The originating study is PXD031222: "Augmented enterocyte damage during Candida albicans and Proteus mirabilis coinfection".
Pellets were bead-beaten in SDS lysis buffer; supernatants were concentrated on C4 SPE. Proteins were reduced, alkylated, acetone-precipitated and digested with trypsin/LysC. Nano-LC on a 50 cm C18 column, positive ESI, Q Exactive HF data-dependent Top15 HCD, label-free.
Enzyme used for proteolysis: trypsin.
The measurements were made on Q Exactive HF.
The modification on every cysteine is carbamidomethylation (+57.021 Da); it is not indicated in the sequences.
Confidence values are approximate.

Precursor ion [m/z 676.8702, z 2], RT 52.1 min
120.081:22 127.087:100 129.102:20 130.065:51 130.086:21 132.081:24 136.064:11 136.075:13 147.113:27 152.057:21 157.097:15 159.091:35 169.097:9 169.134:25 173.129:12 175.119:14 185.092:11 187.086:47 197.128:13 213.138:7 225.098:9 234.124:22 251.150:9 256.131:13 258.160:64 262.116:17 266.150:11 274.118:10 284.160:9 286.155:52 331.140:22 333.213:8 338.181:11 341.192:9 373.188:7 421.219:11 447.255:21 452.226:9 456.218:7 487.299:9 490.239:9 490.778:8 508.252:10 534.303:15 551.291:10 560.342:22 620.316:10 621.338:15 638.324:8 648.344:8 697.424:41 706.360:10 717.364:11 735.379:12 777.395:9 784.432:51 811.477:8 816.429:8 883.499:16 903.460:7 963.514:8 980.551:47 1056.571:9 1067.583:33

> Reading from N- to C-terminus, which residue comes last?
Residue: lysine (K).

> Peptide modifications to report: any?
None.

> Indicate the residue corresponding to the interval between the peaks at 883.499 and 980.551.
The spacing of 97.052 matches proline (P), whose residue mass is 97.053.

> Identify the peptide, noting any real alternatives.
VWSPVSHLNSVK
Match probability: 0.99

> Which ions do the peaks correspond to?
129.102 (y(1)-H2O), 130.086 (y(1)-NH3), 147.113 (y(1)), 159.091 (W immonium), 258.160 (a(2)), 266.150 (SPV-H2O internal), 284.160 (SPV internal), 286.155 (b(2)), 333.213 (y(3)), 338.181 (SHL internal), 373.188 (b(3)), 421.219 (PVSH internal), 447.255 (y(4)), 452.226 (b(4)-H2O), 490.778 (y(9)++), 534.303 (PVSHL internal), 560.342 (y(5)), 638.324 (b(6)-H2O), 648.344 (PVSHLN internal), 784.432 (y(7)), 883.499 (y(8)), 980.551 (y(9)), 1067.583 (y(10))

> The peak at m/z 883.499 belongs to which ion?
m/z 883.499, ion y(8), the last 8 residues (VSHLNSVK), charge 1+.

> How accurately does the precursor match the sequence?
With a calculated m/z of 676.8697, the error comes to +0.7 ppm.